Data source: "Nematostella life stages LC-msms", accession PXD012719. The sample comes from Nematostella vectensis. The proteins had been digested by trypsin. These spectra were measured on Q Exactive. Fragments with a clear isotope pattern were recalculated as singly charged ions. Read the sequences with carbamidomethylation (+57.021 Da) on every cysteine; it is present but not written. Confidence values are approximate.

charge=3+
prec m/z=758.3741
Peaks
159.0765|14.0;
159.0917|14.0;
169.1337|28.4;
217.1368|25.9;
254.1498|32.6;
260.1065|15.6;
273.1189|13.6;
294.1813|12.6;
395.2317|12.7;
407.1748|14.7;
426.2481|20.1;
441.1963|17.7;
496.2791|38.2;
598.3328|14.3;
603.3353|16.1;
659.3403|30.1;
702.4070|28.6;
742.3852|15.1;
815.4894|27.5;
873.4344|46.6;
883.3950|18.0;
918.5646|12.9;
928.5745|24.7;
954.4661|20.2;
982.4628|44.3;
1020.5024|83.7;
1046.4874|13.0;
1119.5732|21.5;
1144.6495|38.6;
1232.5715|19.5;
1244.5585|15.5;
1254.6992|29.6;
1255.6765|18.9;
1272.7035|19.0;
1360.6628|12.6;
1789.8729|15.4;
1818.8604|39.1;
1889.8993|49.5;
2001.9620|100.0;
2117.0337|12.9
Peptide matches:
1. GTLPDHEKEFVFDVYTTFK - 99%
Theoretical neutral mass: 2272.1052 Da
Error: -2.1 ppm
Intensity explained: 39%
Cleavages seen: 10 of 18
Observed mass: 2272.100 Da
Stretches of unproven order: G1-T2, P4-D5, H6-F10, D13-V14, F18-K19
Fragment ions: 159.0765: b2, 254.1498: b3-H2O, 294.1813: y2, 395.2317: y3, 496.2791: y4, 659.3403: y5, 873.4344: y7, 1020.5024: y8, 1119.5732: y9, 1789.8729: y14, 2001.9620: y16